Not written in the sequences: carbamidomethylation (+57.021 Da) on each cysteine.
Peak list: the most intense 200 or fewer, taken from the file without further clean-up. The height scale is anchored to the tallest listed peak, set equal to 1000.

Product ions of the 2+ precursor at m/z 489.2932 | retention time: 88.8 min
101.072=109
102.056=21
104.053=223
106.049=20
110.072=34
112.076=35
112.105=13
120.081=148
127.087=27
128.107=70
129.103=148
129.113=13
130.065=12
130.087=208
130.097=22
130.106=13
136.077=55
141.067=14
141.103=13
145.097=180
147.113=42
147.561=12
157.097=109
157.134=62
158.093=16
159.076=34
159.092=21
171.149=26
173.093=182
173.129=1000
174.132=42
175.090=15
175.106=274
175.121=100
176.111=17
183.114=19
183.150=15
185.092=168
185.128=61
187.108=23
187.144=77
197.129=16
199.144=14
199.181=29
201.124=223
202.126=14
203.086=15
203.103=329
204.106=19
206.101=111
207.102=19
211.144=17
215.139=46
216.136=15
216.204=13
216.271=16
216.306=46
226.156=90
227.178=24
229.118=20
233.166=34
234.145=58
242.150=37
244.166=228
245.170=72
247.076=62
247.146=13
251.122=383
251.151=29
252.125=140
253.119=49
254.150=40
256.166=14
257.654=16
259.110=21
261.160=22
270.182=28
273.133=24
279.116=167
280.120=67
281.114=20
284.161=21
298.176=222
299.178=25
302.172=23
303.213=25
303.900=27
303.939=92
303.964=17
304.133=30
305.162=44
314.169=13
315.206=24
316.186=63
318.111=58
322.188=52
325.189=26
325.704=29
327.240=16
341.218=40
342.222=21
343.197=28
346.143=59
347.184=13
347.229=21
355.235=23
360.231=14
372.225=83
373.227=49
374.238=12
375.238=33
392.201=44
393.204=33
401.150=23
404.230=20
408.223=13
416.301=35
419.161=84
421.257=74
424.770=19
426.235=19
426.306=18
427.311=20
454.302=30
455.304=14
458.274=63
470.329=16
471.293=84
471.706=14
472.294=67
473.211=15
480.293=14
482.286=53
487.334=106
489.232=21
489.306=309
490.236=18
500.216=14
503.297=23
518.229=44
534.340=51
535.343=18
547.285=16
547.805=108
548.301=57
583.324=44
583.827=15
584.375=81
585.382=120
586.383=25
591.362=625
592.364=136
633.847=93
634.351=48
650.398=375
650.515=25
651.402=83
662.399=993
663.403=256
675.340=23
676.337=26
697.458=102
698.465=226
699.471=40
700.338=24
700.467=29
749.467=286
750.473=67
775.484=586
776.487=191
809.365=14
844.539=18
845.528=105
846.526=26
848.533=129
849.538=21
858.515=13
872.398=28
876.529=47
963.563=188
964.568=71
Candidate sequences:
  TTIAGLVFR, probability 99%
Molecular formula: C45H76N12O12 | Theoretical neutral mass: 976.5706 Da | Error: +1.3 ppm | Share of listed intensity explained: 33% | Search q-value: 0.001 | Protein match: Proteasome subunit beta type-10 (Psmb10, O35955) | Position in protein: 40-48 | Taxon: Mus musculus | Specificity: one end was not made by the enzyme | Order not shown by the fragments: none
Peak annotations: 662.399 (y6) | 591.362 (y5) | 775.484 (y7) | 203.103 (b2) | 175.106 (a2) | 663.403 (y6 M+1) | 298.176 (b3-H2O) | 776.487 (y7 M+1) | 185.092 (b2-H2O) | 120.081 (imm(F)) | 592.364 (y5 M+1) | 175.121 (y1) | 421.257 (y3) | 316.186 (b3) | 322.188 (y2) | 534.340 (y4) | 876.529 (y8) | 305.162 (y2-NH3) | 341.218 (int. AGLV) | 242.150 (int. IAG) | 343.197 (int. TIAG) | 270.182 (int. GLV) | 299.178 (b3-H2O M+1) | 355.235 (int. IAGL) | 342.222 (int. AGLV M+1) | 404.230 (y3-NH3) | 426.235 (b5-H2O) | 204.106 (b2 M+1) | 535.343 (y4 M+1) | 176.111 (a2 M+1) | 158.093 (y1-NH3) | 360.231 (int. LVF) | 480.293 (prec-H2O 2+) | 858.515 (y8-H2O) | 129.113 (imm(R))

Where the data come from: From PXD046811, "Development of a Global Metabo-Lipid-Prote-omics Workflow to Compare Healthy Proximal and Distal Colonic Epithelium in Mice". The material is from Mus musculus. Sample details: genotype: wild type; health: healthy. The digestion used trypsin. Spectra were acquired by HCD fragmentation; the instrument was Q Exactive HF-X.